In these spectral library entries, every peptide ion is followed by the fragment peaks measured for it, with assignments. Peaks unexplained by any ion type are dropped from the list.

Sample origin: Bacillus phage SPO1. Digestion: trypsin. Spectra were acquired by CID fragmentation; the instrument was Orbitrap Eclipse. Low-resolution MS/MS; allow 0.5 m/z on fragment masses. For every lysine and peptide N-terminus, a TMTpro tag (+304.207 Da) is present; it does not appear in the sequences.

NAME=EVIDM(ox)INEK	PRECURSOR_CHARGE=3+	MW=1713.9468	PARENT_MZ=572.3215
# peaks
mass_to_charge:347.63, intensity:21, annotation:y3++
mass_to_charge:404.20, intensity:8, annotation:y4++
mass_to_charge:451.13, intensity:59, annotation:y1
mass_to_charge:452.22, intensity:10, annotation:y1 isotope
mass_to_charge:454.66, intensity:45, annotation:b5++
mass_to_charge:511.32, intensity:68, annotation:b6++
mass_to_charge:526.34, intensity:19, annotation:y6-H2O++
mass_to_charge:533.18, intensity:10, annotation:b2
mass_to_charge:535.08, intensity:6, annotation:y6++
mass_to_charge:563.21, intensity:16, annotation:y2-NH3
mass_to_charge:564.12, intensity:8, annotation:y2-NH3 isotope
mass_to_charge:580.20, intensity:13, annotation:y2
mass_to_charge:632.64, intensity:100, annotation:b8++
mass_to_charge:646.14, intensity:12, annotation:b3
mass_to_charge:694.09, intensity:26, annotation:y3
mass_to_charge:695.12, intensity:6, annotation:y3 isotope
mass_to_charge:761.29, intensity:5, annotation:b4
mass_to_charge:908.18, intensity:23, annotation:b5
mass_to_charge:1021.35, intensity:12, annotation:b6
END
Match confidence: confident

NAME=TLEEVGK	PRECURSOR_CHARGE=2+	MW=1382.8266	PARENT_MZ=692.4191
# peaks
mass_to_charge:406.12, intensity:43, annotation:b1
mass_to_charge:407.13, intensity:4, annotation:b1 isotope
mass_to_charge:451.27, intensity:22, annotation:y1
mass_to_charge:501.08, intensity:7, annotation:b2-H2O
mass_to_charge:508.18, intensity:100, annotation:y2
mass_to_charge:519.15, intensity:40, annotation:b2
mass_to_charge:607.20, intensity:60, annotation:y3
mass_to_charge:648.11, intensity:57, annotation:b3
mass_to_charge:683.25, intensity:42, annotation:p-H2O++
mass_to_charge:718.37, intensity:5, annotation:y4-H2O
mass_to_charge:736.28, intensity:53, annotation:y4
mass_to_charge:777.23, intensity:80, annotation:b4
mass_to_charge:847.17, intensity:4, annotation:y5-H2O
mass_to_charge:865.06, intensity:27, annotation:y5
mass_to_charge:876.39, intensity:32, annotation:b5
mass_to_charge:933.20, intensity:21, annotation:b6
mass_to_charge:978.34, intensity:68, annotation:y6
mass_to_charge:979.43, intensity:5, annotation:y6 isotope
END
Match confidence: confident

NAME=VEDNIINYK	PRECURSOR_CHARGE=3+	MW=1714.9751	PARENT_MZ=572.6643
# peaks
mass_to_charge:364.77, intensity:25, annotation:y3++
mass_to_charge:412.70, intensity:9, annotation:y4-NH3++
mass_to_charge:420.97, intensity:12, annotation:y4++
mass_to_charge:438.17, intensity:65, annotation:b5++
mass_to_charge:451.10, intensity:52, annotation:y1
mass_to_charge:494.77, intensity:100, annotation:b6++
mass_to_charge:551.72, intensity:38, annotation:b7++
mass_to_charge:566.35, intensity:8, annotation:p-H2O+++
mass_to_charge:614.08, intensity:33, annotation:y2
mass_to_charge:615.12, intensity:9, annotation:y2 isotope
mass_to_charge:633.37, intensity:71, annotation:b8++
mass_to_charge:656.84, intensity:6, annotation:y8++
mass_to_charge:728.13, intensity:47, annotation:y3
mass_to_charge:729.12, intensity:16, annotation:y3 isotope
mass_to_charge:762.00, intensity:16, annotation:b4
mass_to_charge:762.99, intensity:6, annotation:b4 isotope
mass_to_charge:875.17, intensity:36, annotation:b5
mass_to_charge:876.20, intensity:12, annotation:b5 isotope
END
Match confidence: confident